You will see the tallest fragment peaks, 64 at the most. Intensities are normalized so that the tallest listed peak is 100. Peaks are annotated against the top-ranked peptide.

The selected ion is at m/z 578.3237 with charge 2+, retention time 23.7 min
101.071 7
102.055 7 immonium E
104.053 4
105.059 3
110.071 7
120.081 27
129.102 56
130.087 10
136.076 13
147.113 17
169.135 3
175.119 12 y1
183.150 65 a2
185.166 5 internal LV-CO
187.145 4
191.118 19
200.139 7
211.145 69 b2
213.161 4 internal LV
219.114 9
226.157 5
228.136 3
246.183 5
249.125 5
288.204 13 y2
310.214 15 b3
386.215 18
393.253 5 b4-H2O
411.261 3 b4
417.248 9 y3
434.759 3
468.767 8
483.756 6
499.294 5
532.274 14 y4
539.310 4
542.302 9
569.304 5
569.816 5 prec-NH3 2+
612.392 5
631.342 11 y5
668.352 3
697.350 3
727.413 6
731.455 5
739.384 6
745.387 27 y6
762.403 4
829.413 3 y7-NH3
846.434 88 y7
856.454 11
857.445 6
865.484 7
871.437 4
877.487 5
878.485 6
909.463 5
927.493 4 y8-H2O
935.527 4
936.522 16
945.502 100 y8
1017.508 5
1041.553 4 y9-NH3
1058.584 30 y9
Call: PLVTNVDEIR
Certainty: 99%
PTMs: none | Calculated mass: 1154.6295 Da | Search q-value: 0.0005 | Source protein: Phosphoenolpyruvate synthase (ppsA, Q6LY97) | Location: 602-611 | Organism: Methanococcus maripaludis | Precursor neutral mass: 1154.633 Da | Specificity: one end was not made by the enzyme

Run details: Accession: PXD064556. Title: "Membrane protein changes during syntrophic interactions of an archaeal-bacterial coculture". Species listed for the study: Nitratidesulfovibrio vulgaris str. Hildenborough and Methanococcus maripaludis S2. Recorded for this sample: treatment: monoculture; material: whole cells; medium: CCMA medium, anaerobic, 37 °C; time: stationary phase. Peptides were generated by digestion with trypsin. Run on Orbitrap Exploris 480, fragmented with HCD.